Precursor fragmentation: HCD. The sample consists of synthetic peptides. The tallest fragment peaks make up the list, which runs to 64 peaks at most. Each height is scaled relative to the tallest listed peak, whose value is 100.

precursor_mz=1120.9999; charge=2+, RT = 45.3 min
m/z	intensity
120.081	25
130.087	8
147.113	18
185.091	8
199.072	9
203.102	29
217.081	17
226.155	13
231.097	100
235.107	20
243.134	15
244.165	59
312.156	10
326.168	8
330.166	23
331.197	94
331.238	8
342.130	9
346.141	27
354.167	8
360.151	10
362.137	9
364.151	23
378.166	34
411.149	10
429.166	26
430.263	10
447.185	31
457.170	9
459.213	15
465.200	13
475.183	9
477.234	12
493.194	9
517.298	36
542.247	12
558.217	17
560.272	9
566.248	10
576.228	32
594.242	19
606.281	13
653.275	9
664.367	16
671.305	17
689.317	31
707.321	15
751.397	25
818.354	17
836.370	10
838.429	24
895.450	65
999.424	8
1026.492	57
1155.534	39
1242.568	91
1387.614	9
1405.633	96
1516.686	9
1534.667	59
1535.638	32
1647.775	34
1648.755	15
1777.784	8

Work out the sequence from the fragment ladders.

The uncharged mass of the precursor at m/z 1120.9999 (2+) is 2239.985 Da.

Reading the y ions from the C-terminus, with water plus a proton (19.018) as the start:
y1 147.113: +128.095 = K
y2 244.165: +97.052 = P
y3 331.197: +87.032 = S
y4 430.263: +99.066 = V
y5 517.298: +87.035 = S
y6 664.367: +147.069 = F
y7 751.397: +87.030 = S
y8 838.429: +87.032 = S
y9 895.450: +57.021 = G
y10 1026.492: +131.042 = M
y11 1155.534: +129.042 = E
y12 1242.568: +87.034 = S
y13 1405.633: +163.065 = Y
y14 1534.667: +129.034 = E
Subtracting the last y ion from MH+: 706.33 = an unresolved gap

b ladder as read from the N-terminus, with a proton (1.007) as the base:
b2 231.097: +230.090 = a gap consistent with E + T, or M + V
b3 378.166: +147.069 = F
b4 465.200: +87.034 = S
b5 594.242: +129.042 = E
b6 707.321: +113.079 = L/I
b7 836.370: +129.049 = E
b8 999.424: +163.054 = Y

From these steps alone: [gap 230.090]FSELEYSEMGSSFSVSPK. Each L may be isoleucine.

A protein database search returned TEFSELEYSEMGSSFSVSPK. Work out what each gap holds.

Gap 230.090 -> TE (230.090)
Total: 2239.983 Da calculated, 2239.985 Da from the precursor.

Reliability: very strong, 99%
Ion assignments: 147.113 -> y1; 244.165 -> y2; 331.197 -> y3; 430.263 -> y4; 517.298 -> y5; 664.367 -> y6; 751.397 -> y7; 838.429 -> y8; 895.450 -> y9; 1026.492 -> y10; 1155.534 -> y11; 1242.568 -> y12; 1405.633 -> y13; 1534.667 -> y14; 231.097 -> b2; 378.166 -> b3; 465.200 -> b4; 594.242 -> b5; 707.321 -> b6; 836.370 -> b7; 999.424 -> b8; 130.087 -> y1-NH3; 226.155 -> y2-H2O; 1387.614 -> y13-H2O; 360.151 -> b3-H2O; 447.185 -> b4-H2O; 576.228 -> b5-H2O; 689.317 -> b6-H2O; 818.354 -> b7-H2O; 203.102 -> a2; 566.248 -> a5; 185.091 -> int SP; 199.072 -> int SE-H2O; 217.081 -> int SE; 235.107 -> int FS; 243.134 -> int EL; 312.156 -> int SEL-H2O; 330.166 -> int SEL; 346.141 -> int EFS-H2O; 364.151 -> int EFS; 477.234 -> int FSEL; 493.194 -> int EFSE; 120.081 -> immonium F